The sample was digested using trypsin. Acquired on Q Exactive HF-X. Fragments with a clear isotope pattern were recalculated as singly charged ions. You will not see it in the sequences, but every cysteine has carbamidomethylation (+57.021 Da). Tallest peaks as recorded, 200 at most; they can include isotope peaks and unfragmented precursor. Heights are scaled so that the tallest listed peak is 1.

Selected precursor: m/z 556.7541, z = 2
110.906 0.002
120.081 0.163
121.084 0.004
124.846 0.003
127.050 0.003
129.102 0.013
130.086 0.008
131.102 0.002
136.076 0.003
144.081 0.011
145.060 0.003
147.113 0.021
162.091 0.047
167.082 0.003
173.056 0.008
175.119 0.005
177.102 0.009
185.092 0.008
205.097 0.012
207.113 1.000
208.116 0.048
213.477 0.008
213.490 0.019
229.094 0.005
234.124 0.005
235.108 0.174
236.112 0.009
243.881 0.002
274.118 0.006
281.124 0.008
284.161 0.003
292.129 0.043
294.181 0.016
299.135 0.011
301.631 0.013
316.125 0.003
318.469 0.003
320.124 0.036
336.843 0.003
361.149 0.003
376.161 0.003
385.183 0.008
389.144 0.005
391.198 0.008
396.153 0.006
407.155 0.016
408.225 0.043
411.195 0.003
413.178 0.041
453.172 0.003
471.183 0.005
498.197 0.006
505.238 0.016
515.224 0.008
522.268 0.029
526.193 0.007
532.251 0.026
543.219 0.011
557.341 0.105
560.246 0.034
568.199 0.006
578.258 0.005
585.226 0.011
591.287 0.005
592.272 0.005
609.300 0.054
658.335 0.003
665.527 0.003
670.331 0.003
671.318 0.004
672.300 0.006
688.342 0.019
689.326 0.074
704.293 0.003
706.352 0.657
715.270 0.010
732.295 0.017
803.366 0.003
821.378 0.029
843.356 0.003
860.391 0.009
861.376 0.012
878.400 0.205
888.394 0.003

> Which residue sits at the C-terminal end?
Lysine, i.e. K.

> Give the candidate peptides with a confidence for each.
SFGDPSNNFK (99%)

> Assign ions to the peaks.
y1 +K = 147.113; y2 +F = 294.181; y3 +N = 408.225; y4 +N = 522.268; y5 +S = 609.300; y6 +P = 706.352; y7 +D = 821.378; y7²⁺ = 411.195; y8 +G = 878.400; b2 +SF = 235.108; b3 +G = 292.129; b4 +D = 407.155; y1-H2O = 129.102; y1-NH3 = 130.086; y3-NH3 = 391.198; y4-NH3 = 505.238; y5-H2O = 591.287; y5-NH3 = 592.272; y6-H2O = 688.342; y6-NH3 = 689.326; y7-H2O = 803.366; y8-H2O = 860.391; y8-NH3 = 861.376; b3-H2O = 274.118; b4-H2O = 389.144; a2 = 207.113; internal-GD-CO = 145.060; internal-PS-H2O = 167.082; internal-GD = 173.056; internal-FG-CO = 177.102; internal-PS = 185.092; internal-FG = 205.097; internal-NN = 229.094; internal-PSN-H2O = 281.124; internal-PSN = 299.135; internal-SNN = 316.125; internal-FGD = 320.124; internal-NNF = 376.161; internal-PSNN = 413.178; internal-PSNNF = 560.246; imm. F = 120.081; imm. F+i = 121.084; a2+i = 208.116; b2+i = 236.112

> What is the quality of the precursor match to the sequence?
The calculated m/z equals 556.7540; accordingly, the error equals +0.2 ppm.

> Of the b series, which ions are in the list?
b2, b3 and b4.